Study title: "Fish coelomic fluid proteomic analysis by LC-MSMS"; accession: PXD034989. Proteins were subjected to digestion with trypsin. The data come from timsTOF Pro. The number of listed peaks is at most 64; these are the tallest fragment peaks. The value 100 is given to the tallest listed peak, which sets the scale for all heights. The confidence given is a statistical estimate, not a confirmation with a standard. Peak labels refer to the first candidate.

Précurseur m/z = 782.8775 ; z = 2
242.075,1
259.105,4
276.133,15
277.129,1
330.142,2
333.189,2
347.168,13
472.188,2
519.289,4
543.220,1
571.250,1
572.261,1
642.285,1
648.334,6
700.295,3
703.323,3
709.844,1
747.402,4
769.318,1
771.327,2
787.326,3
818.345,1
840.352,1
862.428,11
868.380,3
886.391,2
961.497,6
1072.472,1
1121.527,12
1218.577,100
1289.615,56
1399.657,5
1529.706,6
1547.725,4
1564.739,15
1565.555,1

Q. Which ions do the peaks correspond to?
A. 333.19: y2; 519.29: y4; 648.33: y5; 747.40: y6; 862.43: y7; 961.50: y8; 1121.53: y9; 1218.58: y10; 1289.62: y11; 276.13: b2; 347.17: b3; 703.32: b6; 818.35: b7; 1399.66: y12-H2O; 259.11: b2-NH3; 330.14: b3-NH3; 1564.74: parent; 472.19: int PC[Carbamidomethyl]VD; 571.25: int PC[Carbamidomethyl]VDV; 700.30: int PC[Carbamidomethyl]VDVE

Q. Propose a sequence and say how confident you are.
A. FQAPC[Carbamidomethyl]VDVESVWK
Confidence: near certain, 99%

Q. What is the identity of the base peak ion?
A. m/z 1218.577 is labelled y10, which refers to the last 10 residues (PCVDVESVWK), charge 1+.

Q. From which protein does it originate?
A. Alpha-2-macroglobulin-like (LOC109108327, A0A8C1N7A8, Cyprinus carpio), residues 107 to 119 (shared; other genes: 1).

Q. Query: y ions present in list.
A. y2, y4, y5, y6, y7, y8, y9, y10 and y11.

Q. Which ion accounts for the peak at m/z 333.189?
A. The ion at m/z 333.189 is y2, corresponding to the last 2 residues (WK), charge 1+.